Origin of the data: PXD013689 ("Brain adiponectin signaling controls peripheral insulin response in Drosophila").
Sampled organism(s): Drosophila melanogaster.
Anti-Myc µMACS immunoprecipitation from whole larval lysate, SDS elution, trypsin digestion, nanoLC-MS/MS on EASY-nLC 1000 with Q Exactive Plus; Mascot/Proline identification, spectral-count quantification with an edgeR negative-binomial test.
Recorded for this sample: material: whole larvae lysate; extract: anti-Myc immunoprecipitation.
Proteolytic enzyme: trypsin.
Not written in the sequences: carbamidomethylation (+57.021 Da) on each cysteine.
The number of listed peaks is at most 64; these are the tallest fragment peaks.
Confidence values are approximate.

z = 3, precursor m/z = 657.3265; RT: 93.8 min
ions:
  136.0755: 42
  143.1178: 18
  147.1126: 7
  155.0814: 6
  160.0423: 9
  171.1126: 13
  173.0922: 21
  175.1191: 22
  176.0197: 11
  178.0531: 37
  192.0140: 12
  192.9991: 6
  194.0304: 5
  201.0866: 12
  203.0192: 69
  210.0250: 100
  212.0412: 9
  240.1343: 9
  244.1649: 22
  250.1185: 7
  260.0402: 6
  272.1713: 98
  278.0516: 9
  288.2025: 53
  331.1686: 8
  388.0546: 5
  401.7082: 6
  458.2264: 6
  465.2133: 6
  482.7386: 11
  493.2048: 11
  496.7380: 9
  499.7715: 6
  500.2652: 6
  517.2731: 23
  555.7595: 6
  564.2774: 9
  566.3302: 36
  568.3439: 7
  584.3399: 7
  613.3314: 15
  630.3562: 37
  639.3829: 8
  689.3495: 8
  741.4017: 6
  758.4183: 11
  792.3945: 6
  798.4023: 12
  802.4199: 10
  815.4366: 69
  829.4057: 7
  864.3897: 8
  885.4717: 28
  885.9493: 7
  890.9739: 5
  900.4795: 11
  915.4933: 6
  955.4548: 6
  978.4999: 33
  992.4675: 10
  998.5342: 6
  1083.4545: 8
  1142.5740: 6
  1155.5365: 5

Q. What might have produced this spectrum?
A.
1. AEKEKNEYYGQLNDLR: near certain, 99%

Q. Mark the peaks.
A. Imm-Y at 136.08 | a2 at 173.09 | y1 at 175.12 | b2 at 201.09 | y2 at 288.20 | b4 at 458.23 | b8^2 at 496.74 | y4 at 517.27 | y5-NH3 at 613.33 | y5 at 630.36 | y6 at 758.42 | y7 at 815.44 | b7 at 829.41 | y8 at 978.50 | b8 at 992.47 | b9 at 1155.54

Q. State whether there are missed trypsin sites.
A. 2, located after K3 and K5.

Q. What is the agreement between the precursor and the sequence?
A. Using the theoretical m/z of 657.3253, one obtains an error of +1.8 ppm.